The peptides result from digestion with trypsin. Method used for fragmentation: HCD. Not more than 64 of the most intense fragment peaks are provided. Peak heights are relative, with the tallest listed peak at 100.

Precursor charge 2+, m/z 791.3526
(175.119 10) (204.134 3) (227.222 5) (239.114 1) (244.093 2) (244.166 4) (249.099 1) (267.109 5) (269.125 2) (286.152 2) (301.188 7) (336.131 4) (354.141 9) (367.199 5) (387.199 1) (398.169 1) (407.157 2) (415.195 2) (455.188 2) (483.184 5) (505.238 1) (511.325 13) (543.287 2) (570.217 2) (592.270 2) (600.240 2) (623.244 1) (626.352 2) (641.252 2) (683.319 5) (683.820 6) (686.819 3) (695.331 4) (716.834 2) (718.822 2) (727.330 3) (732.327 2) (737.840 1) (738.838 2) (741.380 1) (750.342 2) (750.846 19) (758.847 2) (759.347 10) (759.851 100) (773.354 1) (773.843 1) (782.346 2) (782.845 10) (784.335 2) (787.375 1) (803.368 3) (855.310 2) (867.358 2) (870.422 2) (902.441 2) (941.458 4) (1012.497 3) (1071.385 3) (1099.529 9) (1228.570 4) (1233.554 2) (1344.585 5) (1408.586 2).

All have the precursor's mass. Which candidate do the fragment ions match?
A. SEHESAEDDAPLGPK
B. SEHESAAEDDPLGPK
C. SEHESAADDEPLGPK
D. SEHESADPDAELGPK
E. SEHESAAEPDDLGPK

Best fit: B

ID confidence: fairly high
Marked peaks:
244.166	y2
301.188	y3
511.325	y5
626.352	y6
741.380	y7
870.422	y8
941.458	y9
1012.497	y10
1099.529	y11
1228.570	y12
683.319	y13^2
354.141	b3
483.184	b4
570.217	b5
641.252	b6
1071.385	b10
738.838	y14-H2O^2
336.131	b3-H2O
623.244	b6-H2O
455.188	a4
782.346	p-H2O^2
782.845	p-NH3^2
683.820	y13^2 isotope